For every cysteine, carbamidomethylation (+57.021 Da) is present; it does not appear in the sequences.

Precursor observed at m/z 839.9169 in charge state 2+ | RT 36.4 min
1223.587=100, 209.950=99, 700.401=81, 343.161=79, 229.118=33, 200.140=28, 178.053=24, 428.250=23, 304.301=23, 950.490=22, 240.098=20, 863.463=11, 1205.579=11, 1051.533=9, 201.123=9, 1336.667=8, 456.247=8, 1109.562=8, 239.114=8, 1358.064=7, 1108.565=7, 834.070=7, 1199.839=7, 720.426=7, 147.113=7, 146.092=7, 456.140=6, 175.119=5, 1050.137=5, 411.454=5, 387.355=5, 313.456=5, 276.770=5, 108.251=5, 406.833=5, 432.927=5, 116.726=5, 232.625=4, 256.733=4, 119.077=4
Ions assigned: 147.11 -> y1 +K, 700.40 -> y6, 863.46 -> y7 +Y, 950.49 -> y8 +S, 1051.53 -> y9 +T, 1108.57 -> y10 +G, 1223.59 -> y11 +N(+0.98), 1336.67 -> y12 +I, 229.12 -> b2 +VE, 343.16 -> b3 +N, 456.25 -> b4 +I, 1205.58 -> y11-H2O, 201.12 -> a2, 428.25 -> a4, 1109.56 -> y10 M+1
Peptide call: VENIN(+0.98)GTSYPSLQQK
Estimated confidence: firm
Other contenders: -
Mods: deamidation on N5
Formula: C72H115N19O27
Theoretical neutral mass: 1677.8210 Da
Mass error: -1.0 ppm
Explained intensity: 58%
Cleavages seen: 9 of 14
Source protein: Zinc finger protein 62 homolog (ZFP62, Q8NB50)
Residues the ladder does not order: V1-E2, P10-Q14

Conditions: The sample originates from Homo sapiens. Experimental condition: strain: U2OS; material: cells; method: Q Exactive HF; fraction: F2. The sample was digested using trypsin. Precursor fragmentation: HCD.